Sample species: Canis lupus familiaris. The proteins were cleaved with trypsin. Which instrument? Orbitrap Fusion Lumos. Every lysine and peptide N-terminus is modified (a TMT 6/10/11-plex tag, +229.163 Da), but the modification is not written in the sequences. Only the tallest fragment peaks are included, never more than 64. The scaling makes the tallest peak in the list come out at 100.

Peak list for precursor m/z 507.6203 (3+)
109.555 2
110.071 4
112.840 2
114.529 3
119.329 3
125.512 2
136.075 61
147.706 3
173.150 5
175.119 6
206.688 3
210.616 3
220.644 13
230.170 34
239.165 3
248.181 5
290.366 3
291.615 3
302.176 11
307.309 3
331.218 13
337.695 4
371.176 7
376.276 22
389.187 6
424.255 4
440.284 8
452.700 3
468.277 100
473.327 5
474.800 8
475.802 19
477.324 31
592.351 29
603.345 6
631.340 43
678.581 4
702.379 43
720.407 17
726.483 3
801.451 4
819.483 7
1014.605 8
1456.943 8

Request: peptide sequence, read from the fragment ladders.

Given a precursor m/z of 507.6203 and a charge of 3+, the neutral mass equals 1519.839 Da.

Beginning at water plus a proton (19.018), read the y ions from the C-terminus:
y1 376.276: +357.258 = K(+229.16)
y2 477.324: +101.048 = T
y3 592.351: +115.027 = D
y4 720.407: +128.056 = Q
y5 819.483: +99.076 = V
MH+ minus the last y ion: 701.36 = a gap, left open

Reading the b ions from the N-terminus, with a proton (1.007) as the start:
b1 331.218: +330.211 = T with the terminal +229.16
b2 468.277: +137.059 = H
b3 631.340: +163.063 = Y
b4 702.379: +71.039 = A
b5 801.451: +99.072 = V

The peptide matched here is THYAVQDTK; its mass is calculated as 1519.840 Da.

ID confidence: 99%
Labelled peaks:
imm. H	110.071
imm. Y	136.075
intact tag	230.170
y2^2+	239.165
b1	331.218
y1	376.276
a2	440.284
b2	468.277
y2	477.324
y3	592.351
a3	603.345
b3	631.340
b4	702.379
y4	720.407
b5	801.451
y5	819.483